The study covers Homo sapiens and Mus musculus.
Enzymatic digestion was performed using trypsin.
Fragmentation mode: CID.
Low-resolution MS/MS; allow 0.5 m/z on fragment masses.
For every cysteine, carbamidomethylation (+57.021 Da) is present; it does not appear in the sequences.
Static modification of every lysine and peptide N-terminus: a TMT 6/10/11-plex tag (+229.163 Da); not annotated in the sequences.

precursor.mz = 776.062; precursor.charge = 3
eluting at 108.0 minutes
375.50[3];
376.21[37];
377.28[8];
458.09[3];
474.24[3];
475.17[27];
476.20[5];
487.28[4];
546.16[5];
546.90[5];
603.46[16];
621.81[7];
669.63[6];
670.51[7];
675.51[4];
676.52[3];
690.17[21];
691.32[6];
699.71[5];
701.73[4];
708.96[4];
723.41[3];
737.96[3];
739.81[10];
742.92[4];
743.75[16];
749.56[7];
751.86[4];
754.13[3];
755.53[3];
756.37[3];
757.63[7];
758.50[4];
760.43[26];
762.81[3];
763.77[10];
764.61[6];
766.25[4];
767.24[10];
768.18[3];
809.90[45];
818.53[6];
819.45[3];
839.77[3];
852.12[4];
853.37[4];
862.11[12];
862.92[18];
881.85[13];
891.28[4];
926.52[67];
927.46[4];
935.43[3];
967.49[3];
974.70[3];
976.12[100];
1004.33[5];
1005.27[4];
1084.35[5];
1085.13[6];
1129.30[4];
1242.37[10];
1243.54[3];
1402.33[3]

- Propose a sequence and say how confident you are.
    QEPGTEEEICSFSGAVK - 0.99

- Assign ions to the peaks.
  376.21 y_1; 377.28 y_1 13C; 475.17 y_2; 476.20 y_2 13C; 487.28 b_2; 546.16 y_3; 603.46 y_4; 621.81 b_9 2+; 690.17 y_5; 691.32 y_5 13C; 701.73 b_10 2+; 809.90 b_12-H2O 2+; 862.11 b_13 2+; 881.85 b_14-H2O 2+; 926.52 b_15 2+; 976.12 b_16 2+; 1084.35 y_8; 1129.30 b_8; 1242.37 b_9; 1243.54 b_9 13C

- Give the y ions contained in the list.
  y1, y2, y3, y4, y5 and y8.

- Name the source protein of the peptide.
  E3 ubiquitin-protein ligase TRIM33 (Trim33, Q99PP7, Mus musculus), residues 792 to 808.